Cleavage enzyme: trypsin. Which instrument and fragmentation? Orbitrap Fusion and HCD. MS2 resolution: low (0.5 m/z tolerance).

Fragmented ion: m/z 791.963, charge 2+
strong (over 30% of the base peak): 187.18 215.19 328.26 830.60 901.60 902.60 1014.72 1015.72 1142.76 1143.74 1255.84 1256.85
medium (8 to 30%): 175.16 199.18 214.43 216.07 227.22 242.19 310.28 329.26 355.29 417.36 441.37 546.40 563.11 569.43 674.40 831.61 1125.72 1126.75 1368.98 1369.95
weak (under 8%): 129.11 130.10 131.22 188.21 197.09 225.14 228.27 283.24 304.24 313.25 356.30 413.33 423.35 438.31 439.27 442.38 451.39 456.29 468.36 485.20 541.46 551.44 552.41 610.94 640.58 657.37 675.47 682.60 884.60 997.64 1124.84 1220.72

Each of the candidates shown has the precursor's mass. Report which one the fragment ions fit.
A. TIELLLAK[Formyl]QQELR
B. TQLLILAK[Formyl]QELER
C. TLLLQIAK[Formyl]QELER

The answer is C.

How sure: very likely
Fragment annotation:
215.19 → b2
901.60 → y7
1014.72 → y8
1142.76 → y9
328.26 → b3
187.18 → a2
1143.74 → y9 isotope
1015.72 → y8 isotope
1255.84 → y10
902.60 → y7 isotope
1256.85 → y10 isotope
830.60 → y6
175.16 → y1
1368.98 → y11
674.40 → y5
1125.72 → y9-NH3
1369.95 → y11 isotope
563.11 → y9-H2O^2
417.36 → y3
546.40 → y4
441.37 → b4
831.61 → y6 isotope
310.28 → b3-H2O
569.43 → b5
1126.75 → y9-NH3 isotope
304.24 → y2
423.35 → b4-H2O
675.47 → y5 isotope
552.41 → b5-NH3
884.60 → y7-NH3
551.44 → b5-H2O
682.60 → b6
442.38 → b4 isotope
451.39 → y7^2
413.33 → a4
657.37 → y5-NH3
1124.84 → y9-H2O
541.46 → a5
197.09 → b2-H2O
997.64 → y8-NH3